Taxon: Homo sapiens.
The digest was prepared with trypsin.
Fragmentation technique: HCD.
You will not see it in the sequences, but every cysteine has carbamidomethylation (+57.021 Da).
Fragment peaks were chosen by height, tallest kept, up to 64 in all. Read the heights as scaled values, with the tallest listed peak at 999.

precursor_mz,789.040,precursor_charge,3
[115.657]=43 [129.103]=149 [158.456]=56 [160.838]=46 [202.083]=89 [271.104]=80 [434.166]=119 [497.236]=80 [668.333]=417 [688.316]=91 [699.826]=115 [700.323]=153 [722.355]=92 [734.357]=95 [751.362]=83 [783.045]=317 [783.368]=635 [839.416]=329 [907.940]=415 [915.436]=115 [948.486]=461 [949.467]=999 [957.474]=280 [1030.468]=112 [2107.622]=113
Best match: NSSYVHGGLDSN[+0.9840]GKPADAVYGQK, medium, 75%; NSSYVHGGLDSNGKPADAVYGQ[+0.9840]K, very low, 15%
These differ only in where the modification sits.
Protein match: Ras GTPase-activating protein-binding protein 1 (G3BP1, Q13283) | Location: 37-59 | Protein's organism: Homo sapiens | Precursor neutral mass: 2364.098 Da
Assigned peaks (first sequence):
129.103,y1-H2O
202.083,b2
271.104,b3-H2O
434.166,b4-H2O
668.333,y13²⁺
688.316,b6
700.323,b14-H2O²⁺
783.045,p-H2O³⁺
783.368,p-NH3³⁺
839.416,y17²⁺
907.940,y18²⁺
915.436,b9
948.486,y9
957.474,y19²⁺
1030.468,b10